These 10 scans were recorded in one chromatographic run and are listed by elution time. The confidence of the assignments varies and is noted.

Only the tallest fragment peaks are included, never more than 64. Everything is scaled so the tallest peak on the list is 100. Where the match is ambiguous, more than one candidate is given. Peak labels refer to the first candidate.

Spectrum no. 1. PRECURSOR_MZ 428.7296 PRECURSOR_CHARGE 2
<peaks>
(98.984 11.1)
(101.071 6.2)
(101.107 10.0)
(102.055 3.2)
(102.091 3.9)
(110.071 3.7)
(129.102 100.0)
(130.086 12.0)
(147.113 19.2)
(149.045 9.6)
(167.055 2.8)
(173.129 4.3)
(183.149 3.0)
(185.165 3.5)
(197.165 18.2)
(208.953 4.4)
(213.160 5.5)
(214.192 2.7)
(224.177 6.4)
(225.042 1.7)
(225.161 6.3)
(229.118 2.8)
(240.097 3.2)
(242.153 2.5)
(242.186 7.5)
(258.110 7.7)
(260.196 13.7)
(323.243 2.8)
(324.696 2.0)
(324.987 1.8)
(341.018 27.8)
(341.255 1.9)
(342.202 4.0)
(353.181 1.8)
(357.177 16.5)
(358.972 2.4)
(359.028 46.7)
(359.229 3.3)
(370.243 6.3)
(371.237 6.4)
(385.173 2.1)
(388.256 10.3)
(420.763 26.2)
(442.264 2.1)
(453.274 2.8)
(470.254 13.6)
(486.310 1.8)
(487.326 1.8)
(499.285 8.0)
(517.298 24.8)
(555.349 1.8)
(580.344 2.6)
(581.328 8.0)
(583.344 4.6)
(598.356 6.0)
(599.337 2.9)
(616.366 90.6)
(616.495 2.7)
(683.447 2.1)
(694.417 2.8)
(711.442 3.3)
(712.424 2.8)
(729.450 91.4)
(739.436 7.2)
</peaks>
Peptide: no confident match

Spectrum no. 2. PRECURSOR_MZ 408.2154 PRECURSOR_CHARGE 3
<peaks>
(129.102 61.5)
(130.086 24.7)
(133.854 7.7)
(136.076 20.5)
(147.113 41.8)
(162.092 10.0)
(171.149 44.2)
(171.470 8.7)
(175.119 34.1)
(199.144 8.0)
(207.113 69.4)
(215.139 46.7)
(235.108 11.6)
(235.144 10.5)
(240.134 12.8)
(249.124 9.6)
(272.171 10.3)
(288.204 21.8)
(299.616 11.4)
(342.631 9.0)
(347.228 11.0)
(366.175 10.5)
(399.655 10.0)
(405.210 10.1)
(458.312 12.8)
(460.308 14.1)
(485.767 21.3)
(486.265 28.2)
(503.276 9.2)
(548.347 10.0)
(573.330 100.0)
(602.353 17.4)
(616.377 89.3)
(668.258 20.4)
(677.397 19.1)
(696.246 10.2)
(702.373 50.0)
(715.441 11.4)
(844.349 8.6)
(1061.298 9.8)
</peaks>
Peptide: unidentified

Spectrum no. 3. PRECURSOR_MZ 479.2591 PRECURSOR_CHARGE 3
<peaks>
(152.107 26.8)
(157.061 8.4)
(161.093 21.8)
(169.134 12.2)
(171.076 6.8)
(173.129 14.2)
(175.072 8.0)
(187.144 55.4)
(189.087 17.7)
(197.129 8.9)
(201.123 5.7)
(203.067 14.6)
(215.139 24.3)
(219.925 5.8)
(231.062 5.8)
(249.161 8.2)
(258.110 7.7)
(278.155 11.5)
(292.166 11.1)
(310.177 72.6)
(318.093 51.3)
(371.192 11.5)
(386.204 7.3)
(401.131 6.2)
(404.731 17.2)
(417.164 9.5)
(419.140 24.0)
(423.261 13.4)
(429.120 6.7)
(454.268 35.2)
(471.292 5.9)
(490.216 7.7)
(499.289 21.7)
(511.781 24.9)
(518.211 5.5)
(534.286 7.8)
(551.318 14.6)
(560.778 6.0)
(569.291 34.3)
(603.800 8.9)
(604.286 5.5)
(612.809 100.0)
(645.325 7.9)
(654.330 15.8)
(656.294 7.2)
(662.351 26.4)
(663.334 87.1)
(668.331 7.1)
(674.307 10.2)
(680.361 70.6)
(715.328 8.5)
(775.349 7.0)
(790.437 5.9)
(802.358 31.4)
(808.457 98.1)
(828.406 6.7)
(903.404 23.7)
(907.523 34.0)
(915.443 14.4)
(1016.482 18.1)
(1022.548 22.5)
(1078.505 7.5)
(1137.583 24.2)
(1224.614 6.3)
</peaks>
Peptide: not identified

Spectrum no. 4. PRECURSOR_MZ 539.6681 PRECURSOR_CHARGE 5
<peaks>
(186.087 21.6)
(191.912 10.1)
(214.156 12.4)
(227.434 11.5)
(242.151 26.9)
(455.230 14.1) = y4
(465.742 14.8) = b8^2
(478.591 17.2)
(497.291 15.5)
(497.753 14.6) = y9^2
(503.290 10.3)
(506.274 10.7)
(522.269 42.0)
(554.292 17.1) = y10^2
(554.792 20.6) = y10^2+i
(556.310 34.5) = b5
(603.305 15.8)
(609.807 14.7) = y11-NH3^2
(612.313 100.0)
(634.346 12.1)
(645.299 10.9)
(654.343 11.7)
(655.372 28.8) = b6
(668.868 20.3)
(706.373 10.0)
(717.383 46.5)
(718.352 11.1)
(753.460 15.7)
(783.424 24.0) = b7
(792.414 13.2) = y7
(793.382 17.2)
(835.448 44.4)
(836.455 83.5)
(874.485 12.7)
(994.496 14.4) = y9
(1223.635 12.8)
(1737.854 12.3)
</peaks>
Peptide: KENALVQM[+15.9949]ADGSQAQLAMSHLNGHK (prob. 0.90)
Protein's organism: Mus musculus

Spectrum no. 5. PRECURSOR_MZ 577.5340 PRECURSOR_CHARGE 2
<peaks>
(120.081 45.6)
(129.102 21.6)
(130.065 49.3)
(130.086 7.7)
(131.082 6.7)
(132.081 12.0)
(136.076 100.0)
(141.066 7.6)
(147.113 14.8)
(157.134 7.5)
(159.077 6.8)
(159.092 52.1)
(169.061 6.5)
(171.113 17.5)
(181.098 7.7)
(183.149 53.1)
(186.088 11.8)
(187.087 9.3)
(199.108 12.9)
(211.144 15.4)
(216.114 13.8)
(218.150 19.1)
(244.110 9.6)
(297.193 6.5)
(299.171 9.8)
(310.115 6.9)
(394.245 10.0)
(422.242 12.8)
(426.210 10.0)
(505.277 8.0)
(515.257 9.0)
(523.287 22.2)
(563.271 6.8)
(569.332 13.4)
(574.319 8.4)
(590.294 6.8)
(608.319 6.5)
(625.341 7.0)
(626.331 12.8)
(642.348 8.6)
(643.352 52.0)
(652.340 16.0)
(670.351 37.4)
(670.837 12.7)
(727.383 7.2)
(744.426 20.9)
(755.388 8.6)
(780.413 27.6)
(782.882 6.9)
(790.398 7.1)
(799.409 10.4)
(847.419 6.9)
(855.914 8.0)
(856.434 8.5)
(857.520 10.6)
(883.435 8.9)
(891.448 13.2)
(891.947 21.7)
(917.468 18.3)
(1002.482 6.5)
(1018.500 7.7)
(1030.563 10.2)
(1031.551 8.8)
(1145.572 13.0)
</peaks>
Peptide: no reliable match

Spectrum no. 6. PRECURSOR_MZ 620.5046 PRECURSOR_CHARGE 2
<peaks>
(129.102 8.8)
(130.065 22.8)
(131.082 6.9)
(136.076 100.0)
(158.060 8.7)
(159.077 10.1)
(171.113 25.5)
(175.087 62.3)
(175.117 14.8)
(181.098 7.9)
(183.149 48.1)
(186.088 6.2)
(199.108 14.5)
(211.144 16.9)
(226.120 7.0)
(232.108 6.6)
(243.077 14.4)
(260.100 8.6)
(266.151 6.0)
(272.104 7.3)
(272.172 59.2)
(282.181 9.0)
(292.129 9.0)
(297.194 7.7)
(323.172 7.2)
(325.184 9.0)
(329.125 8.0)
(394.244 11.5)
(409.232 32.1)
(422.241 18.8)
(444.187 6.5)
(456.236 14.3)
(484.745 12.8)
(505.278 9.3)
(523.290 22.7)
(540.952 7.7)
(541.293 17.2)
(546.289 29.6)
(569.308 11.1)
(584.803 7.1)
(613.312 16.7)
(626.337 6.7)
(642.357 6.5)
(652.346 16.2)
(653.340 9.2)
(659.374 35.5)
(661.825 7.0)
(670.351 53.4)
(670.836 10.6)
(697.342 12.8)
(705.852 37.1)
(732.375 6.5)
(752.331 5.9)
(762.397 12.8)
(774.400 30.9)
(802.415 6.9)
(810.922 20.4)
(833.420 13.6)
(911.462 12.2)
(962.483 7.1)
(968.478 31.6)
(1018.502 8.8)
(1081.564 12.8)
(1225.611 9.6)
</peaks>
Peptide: not identified

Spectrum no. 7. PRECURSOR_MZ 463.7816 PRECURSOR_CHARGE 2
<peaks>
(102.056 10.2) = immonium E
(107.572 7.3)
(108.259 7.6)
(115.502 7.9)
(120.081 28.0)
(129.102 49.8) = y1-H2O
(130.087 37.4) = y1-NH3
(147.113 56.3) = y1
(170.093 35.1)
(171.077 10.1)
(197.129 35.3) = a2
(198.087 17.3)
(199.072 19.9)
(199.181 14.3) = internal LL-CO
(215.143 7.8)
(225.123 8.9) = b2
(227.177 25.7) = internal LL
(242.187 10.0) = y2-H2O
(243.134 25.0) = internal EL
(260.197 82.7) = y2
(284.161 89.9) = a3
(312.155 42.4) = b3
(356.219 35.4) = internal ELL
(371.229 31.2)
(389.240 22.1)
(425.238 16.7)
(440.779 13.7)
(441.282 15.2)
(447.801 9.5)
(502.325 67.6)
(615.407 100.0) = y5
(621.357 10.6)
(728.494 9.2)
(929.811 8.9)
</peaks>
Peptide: [-17.0265]-QISELLLK (prob. 0.45); [-17.0265]-QISLELLK (prob. 0.05)
Two adjacent residues could be the other way round.

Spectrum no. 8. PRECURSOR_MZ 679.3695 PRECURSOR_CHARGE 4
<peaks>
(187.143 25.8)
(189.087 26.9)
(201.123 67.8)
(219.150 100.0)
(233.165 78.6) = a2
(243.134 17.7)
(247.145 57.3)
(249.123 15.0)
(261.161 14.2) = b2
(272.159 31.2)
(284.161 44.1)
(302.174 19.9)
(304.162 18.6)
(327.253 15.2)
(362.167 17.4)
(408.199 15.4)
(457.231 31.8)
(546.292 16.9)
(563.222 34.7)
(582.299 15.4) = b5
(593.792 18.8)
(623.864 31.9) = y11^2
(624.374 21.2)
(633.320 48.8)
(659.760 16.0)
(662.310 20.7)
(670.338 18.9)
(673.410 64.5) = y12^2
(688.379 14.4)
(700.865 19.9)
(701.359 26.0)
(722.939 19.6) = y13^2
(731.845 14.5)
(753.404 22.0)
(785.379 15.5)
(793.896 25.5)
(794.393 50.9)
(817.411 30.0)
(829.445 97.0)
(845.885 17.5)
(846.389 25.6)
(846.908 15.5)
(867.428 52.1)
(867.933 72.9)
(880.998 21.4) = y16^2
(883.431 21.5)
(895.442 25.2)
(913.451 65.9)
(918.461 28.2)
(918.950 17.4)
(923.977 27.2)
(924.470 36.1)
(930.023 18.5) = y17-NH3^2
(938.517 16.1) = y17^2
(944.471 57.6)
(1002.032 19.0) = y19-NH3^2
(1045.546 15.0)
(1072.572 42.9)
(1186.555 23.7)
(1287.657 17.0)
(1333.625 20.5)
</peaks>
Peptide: FIGYTLGSDTNTVVGLPRPIHESIK (prob. 0.90)
Protein's organism: Mus musculus
Further peaks fit a co-eluting peptide: TSIFWNDVKDPVSIEER [z=3] - b2 189.087, b3 302.174, y2 304.162, y4 546.292, y5 633.320, y7 829.445, y8 944.471, y9 1072.572

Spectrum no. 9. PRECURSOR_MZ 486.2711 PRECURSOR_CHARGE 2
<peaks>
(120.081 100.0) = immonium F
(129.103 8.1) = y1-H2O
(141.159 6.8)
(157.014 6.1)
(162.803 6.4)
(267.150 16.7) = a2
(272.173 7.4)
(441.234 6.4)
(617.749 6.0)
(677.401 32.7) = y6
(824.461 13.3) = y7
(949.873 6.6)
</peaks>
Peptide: FFFNLGVK (prob. 0.75)

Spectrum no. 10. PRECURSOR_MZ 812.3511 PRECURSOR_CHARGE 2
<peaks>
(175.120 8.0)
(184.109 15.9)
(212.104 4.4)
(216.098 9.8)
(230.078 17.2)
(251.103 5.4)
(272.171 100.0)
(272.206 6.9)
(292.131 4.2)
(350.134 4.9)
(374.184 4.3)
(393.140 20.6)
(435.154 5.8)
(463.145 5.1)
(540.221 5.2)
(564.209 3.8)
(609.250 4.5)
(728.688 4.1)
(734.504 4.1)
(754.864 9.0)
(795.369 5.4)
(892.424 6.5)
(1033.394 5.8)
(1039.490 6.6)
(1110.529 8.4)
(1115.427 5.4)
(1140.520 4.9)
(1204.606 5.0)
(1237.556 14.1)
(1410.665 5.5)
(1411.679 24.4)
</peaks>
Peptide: unassigned

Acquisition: Sampled organism(s): Mus musculus. Proteolysis: trypsin. The mass spectrometer used was Orbitrap Exploris 480, with HCD as the fragmentation method.